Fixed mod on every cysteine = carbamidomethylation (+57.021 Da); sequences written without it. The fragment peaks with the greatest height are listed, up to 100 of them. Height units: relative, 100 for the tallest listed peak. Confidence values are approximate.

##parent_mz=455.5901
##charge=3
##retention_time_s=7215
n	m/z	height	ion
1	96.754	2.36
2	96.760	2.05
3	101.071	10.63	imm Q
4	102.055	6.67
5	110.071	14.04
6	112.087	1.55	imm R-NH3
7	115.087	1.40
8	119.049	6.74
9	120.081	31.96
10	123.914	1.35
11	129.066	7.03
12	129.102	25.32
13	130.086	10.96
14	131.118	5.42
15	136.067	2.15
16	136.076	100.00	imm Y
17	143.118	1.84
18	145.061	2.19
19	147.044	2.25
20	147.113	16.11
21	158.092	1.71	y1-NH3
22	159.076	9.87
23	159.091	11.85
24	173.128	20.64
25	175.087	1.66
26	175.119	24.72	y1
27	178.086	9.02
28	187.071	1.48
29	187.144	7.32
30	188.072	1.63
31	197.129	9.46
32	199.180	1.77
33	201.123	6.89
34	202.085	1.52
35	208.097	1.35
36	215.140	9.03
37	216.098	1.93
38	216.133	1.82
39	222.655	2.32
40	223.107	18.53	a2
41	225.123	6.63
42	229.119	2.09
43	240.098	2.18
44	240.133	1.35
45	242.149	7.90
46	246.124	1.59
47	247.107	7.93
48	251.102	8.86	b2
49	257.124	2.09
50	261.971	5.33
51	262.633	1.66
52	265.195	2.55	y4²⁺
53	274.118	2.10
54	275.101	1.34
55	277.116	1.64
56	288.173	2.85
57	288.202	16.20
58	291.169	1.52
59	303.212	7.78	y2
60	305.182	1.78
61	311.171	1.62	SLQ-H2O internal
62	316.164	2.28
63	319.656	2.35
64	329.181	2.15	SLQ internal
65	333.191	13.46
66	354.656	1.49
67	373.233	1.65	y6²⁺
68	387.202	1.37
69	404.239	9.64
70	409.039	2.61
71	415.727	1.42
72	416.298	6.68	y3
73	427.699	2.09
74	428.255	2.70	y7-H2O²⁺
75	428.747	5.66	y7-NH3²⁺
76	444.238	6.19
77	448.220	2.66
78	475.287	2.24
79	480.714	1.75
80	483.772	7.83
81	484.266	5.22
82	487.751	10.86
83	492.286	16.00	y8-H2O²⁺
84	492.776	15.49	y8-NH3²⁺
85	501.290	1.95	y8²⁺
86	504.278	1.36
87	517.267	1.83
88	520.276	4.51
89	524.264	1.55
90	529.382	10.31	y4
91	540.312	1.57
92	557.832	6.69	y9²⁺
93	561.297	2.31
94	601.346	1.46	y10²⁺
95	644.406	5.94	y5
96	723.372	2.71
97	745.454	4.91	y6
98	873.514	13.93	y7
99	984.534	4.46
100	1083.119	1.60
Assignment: YSLQQTDLIKR [0.99]
Formula: C60H101N17O19
Precursor error: +1.8 ppm
Share of listed intensity explained: 41%
Bonds covered: 10 of 10
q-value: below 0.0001
Protein match: Dipeptidase (TRIADDRAFT_37552, B3RVF5)
Observed mass: 1363.748 Da
Residues the ladder does not order: none

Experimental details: Sample source (organism): Trichoplax sp. H2. Proteolytic enzyme: trypsin. The spectra come from Q Exactive, and fragmentation was by HCD.